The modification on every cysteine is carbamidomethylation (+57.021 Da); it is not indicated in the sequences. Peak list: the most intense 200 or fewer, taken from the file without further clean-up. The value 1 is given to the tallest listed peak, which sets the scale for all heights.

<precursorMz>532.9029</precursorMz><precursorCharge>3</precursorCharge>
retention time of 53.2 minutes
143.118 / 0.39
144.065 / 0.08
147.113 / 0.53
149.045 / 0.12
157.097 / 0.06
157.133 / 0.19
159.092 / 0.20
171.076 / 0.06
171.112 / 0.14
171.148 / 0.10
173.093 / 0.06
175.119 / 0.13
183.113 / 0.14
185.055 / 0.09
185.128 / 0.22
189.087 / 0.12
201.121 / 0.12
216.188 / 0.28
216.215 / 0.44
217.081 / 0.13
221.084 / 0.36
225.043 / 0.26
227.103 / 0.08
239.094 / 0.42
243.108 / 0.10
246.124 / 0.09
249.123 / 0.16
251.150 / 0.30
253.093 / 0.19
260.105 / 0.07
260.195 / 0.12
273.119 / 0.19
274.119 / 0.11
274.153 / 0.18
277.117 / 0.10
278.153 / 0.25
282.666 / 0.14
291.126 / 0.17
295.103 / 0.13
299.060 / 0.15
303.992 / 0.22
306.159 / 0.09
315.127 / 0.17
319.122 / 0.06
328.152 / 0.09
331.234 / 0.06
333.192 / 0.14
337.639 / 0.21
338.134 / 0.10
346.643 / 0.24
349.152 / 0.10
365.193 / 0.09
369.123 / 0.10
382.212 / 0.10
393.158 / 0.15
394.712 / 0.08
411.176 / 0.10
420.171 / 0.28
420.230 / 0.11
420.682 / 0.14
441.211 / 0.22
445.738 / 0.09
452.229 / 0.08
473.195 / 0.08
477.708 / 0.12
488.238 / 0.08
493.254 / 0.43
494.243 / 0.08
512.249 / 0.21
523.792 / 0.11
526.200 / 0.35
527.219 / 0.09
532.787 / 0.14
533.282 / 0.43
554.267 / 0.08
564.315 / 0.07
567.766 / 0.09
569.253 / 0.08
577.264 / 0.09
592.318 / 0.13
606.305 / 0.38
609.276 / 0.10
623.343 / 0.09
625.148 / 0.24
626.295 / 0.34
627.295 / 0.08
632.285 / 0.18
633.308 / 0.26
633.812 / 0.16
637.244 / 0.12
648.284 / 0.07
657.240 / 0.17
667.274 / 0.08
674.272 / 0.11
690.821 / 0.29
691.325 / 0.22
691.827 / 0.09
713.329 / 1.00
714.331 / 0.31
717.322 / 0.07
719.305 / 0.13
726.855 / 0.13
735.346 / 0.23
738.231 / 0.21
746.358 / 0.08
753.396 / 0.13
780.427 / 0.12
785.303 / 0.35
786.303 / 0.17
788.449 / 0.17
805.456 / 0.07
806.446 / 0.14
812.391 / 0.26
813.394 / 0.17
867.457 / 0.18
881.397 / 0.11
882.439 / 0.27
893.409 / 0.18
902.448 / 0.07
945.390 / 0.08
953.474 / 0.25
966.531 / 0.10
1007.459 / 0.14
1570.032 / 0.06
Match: SWHDMQVSNAYMK
Probability: 0.99
PTMs: none
Calculated mass: 1595.6861 Da
Mass error: +0.5 ppm
Intensity explained: 26%
Bonds covered: 10 of 12
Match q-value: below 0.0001
Protein: TPD52 like 2 (TPD52L2, A0A3Q1MQD7)
Organism: Bos taurus
Precursor neutral mass: 1595.687 Da
Residues the ladder does not order: S1-H3
Identified fragments:
- 147.113: y1
- 159.092: immonium W
- 246.124: a2
- 273.119: internal-SNA
- 278.153: y2
- 349.152: internal-NAY
- 393.158: b6^2
- 411.176: b3
- 441.211: y3
- 494.243: y4-18
- 512.249: y4
- 526.200: b4
- 527.219: prec-17^3
- 609.276: y5-17
- 626.295: y5
- 627.295: y5 isotope
- 657.240: b5
- 713.329: y6
- 714.331: y6 isotope
- 785.303: b6
- 786.303: b6 isotope
- 812.391: y7
- 813.394: y7 isotope
Another precursor seems to contribute: LHNQVNGTEWSWK/3 at m/z 533.60, with b2 251.150, y2 333.192, b3 365.193, b4 493.254, b5 592.318, y4 606.305, y5 735.346, y7 893.409, y8 1007.459

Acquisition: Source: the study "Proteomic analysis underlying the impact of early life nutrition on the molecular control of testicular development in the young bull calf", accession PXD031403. Material from Bos taurus was analysed. Conditions of this sample: material: testes parenchyma. Digestion was done with trypsin. Mass spectrometer: Q Exactive. Fragmentation method: HCD.